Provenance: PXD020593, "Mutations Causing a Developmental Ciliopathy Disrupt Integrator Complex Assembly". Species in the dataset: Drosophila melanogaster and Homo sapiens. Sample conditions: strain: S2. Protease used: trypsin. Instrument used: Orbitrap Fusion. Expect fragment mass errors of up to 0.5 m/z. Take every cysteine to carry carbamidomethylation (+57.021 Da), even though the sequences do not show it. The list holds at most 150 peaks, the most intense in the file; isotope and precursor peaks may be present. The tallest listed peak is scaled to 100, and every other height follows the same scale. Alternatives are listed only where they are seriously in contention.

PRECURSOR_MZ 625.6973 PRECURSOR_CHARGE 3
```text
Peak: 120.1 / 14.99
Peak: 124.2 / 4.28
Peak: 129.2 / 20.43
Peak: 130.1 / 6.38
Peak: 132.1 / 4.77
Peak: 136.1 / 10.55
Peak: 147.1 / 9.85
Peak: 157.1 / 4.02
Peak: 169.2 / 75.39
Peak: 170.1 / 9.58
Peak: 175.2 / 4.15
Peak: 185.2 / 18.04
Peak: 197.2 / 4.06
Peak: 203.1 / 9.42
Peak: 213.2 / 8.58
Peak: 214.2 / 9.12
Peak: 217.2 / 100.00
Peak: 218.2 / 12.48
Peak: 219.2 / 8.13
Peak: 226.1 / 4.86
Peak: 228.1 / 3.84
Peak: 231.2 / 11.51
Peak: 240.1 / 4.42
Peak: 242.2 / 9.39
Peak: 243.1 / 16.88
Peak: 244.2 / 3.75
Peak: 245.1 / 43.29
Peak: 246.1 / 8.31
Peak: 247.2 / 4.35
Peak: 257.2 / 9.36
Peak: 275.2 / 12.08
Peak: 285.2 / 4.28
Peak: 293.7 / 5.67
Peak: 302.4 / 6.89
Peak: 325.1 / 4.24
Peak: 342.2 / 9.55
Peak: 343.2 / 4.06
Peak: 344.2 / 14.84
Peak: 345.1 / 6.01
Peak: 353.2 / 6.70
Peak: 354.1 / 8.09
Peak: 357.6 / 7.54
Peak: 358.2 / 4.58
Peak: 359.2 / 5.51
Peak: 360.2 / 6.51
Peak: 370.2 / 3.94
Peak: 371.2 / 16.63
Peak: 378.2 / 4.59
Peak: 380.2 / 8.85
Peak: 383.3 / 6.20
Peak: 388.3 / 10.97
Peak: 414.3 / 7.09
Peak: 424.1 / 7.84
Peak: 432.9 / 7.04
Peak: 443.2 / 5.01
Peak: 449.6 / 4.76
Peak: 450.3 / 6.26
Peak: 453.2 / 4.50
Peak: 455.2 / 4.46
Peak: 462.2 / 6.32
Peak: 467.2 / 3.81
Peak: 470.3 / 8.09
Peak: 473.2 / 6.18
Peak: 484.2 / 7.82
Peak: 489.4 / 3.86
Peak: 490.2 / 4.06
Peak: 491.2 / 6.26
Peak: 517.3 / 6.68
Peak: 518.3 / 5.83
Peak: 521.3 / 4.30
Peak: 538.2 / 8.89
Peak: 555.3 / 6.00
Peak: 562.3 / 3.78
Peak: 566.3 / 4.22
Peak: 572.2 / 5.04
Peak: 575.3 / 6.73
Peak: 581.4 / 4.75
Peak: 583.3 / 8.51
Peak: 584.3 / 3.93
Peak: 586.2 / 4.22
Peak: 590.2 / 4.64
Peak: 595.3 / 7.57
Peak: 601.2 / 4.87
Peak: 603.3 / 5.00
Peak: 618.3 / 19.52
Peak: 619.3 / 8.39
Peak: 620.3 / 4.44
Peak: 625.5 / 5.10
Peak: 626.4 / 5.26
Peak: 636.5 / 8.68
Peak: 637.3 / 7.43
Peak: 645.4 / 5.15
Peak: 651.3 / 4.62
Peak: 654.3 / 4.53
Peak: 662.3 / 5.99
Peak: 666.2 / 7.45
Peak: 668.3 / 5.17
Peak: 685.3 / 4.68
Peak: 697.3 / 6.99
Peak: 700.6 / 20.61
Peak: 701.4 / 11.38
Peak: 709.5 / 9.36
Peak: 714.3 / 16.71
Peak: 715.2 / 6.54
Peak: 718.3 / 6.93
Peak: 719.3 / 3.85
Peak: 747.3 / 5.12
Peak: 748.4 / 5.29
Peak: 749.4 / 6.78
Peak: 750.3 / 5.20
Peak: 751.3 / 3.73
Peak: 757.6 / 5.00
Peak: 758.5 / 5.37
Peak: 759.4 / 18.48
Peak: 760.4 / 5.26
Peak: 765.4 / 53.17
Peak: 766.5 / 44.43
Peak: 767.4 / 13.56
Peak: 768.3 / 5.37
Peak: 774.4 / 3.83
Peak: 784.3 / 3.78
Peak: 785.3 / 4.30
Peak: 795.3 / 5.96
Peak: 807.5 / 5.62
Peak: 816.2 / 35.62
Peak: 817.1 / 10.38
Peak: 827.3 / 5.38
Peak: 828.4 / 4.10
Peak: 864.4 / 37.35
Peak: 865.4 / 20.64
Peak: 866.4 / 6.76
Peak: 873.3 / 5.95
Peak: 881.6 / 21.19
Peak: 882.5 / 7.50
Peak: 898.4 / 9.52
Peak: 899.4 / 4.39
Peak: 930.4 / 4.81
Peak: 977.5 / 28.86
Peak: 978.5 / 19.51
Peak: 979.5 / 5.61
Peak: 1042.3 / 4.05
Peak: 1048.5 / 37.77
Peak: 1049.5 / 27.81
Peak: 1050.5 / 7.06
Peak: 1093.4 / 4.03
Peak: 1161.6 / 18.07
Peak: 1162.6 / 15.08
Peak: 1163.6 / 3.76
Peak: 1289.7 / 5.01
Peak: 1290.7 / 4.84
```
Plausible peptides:
#1 IMVNQQLALVFTELKK [99%]
PTMs: none | Theoretical neutral mass: 1874.0699 Da | Bonds covered: 15 of 15 | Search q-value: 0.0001 | Protein: Protein suppressor of sable (su(sable), P22293) | Protein positions: 1082-1097 | Observed mass: 1874.070 Da | Order taken from the database: none
Peak annotations:
120.1,imm F
147.1,y(1)
217.2,a(2)
245.1,b(2)
257.2,y(2)-H2O
275.2,y(2)
344.2,b(3)
370.2,y(3)-H2O
371.2,y(3)-NH3
388.3,y(3)
517.3,y(4)
586.2,b(5)
618.3,y(5)
619.3,y(5) 13C
636.5,y(11)-H2O++
697.3,b(6)-NH3
709.5,y(12)++
714.3,b(6)
715.2,b(6) 13C
765.4,y(6)
816.2,y(14)++
827.3,b(7)
864.4,y(7)
865.4,y(7) 13C
881.6,y(15)++
898.4,b(8)
899.4,b(8) 13C
977.5,y(8)
978.5,y(8) 13C
1048.5,y(9)
1049.5,y(9) 13C
1161.6,y(10)
1162.6,y(10) 13C
1289.7,y(11)
1290.7,y(11) 13C